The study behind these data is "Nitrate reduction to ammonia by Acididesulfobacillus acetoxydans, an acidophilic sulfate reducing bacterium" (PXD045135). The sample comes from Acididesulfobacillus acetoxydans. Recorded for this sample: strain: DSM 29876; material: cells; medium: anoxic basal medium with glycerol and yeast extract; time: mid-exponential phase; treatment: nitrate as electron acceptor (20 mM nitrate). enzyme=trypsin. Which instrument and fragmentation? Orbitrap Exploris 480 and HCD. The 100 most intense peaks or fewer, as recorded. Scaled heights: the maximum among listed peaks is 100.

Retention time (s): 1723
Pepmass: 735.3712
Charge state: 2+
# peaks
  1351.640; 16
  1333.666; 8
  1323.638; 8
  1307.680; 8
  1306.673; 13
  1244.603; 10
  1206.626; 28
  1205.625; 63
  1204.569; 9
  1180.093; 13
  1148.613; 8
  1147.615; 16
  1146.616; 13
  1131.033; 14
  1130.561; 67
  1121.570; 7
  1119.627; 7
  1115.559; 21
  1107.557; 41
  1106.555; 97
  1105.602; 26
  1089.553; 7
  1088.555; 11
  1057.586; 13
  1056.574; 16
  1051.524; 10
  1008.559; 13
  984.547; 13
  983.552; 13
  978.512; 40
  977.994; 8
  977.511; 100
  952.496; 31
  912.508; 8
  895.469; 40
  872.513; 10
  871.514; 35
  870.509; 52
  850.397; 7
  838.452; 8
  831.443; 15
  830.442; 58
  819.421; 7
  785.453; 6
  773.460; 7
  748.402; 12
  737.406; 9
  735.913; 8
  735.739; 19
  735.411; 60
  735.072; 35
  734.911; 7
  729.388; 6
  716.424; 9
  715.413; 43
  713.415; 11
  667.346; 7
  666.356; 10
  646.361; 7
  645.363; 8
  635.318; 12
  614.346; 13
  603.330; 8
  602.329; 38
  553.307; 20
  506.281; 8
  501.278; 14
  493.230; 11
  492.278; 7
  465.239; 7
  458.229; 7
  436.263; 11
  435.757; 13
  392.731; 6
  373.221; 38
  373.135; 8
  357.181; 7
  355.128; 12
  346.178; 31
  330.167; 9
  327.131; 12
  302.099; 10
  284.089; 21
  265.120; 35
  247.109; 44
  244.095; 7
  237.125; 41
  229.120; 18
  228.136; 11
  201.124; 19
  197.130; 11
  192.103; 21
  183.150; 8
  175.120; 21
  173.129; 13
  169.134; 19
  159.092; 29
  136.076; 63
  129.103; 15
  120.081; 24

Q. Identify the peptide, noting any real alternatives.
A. YTVEFDLTQPTR - 99%

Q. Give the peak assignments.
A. 977.511 = y8, 1106.555 = y9, 1205.625 = y10, 136.076 = Y immonium, 830.442 = y7, 247.109 = b2-H2O, 715.413 = y6, 237.125 = a2, 1107.557 = y9 iso1, 978.512 = y8 iso1, 602.329 = y5, 373.221 = y3, 265.120 = b2, 346.178 = b3-H2O, 1206.626 = y10 iso1, 120.081 = F immonium, 175.120 = y1, 201.124 = internal TV, 229.120 = internal VE, 831.443 = y7 iso1, 501.278 = y4, 173.129 = internal TV-CO, 1306.673 = y11, 493.230 = b4, 330.167 = internal TVE, 1307.680 = y11 iso1, 603.330 = y5 iso1, 850.397 = b7-H2O, 458.229 = internal DLTQ, 465.239 = a4
Likely also present: RFPNVVAQAYWPKEEVLR, 3+, precursor 734.74. Ions: 614.346 = b5, 645.363 = y5, 713.415 = b6, 773.460 = y6, 870.509 = y7, 912.508 = b8, 983.552 = b9, 1146.616 = b10